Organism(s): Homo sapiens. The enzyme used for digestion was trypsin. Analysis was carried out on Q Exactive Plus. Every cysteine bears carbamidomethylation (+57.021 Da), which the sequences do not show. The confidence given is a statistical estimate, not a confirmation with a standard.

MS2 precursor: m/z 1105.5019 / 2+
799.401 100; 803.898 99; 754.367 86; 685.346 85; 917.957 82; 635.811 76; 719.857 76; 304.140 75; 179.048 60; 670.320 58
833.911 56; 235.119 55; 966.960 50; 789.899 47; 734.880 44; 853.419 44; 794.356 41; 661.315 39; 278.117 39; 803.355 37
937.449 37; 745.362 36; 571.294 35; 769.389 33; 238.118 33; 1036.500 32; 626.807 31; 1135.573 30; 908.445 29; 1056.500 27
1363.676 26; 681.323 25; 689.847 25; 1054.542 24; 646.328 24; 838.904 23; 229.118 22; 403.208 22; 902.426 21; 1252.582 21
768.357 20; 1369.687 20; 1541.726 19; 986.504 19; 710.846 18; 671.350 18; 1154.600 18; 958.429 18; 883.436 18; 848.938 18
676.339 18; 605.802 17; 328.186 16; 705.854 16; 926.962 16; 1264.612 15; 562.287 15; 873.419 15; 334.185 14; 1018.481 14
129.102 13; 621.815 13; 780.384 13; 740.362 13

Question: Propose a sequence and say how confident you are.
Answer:
#1 APS[+79.9663]PHVVQENLHSEVVEVC	almost certain

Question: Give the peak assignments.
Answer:
b15-98(2+) 803.898
b14-98(2+) 754.367
b17-98(2+) 917.957
y1 179.048
b14-18(2+) 794.356
y2 278.117
b14(2+) 803.355
b6-98 571.294
b3-98 238.118
b13-98(2+) 689.847
b12-98(2+) 646.328
b16(2+) 902.426
b11 1252.582
y13 1541.726
b11-98 1154.600
y8 958.429
int. EVV 328.186
int. PHV 334.185

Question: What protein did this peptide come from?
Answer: E3 ubiquitin-protein ligase MYCBP2 (MYCBP2, O75592), residues 2918 to 2936.

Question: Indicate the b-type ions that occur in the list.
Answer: b11, b14 and b16.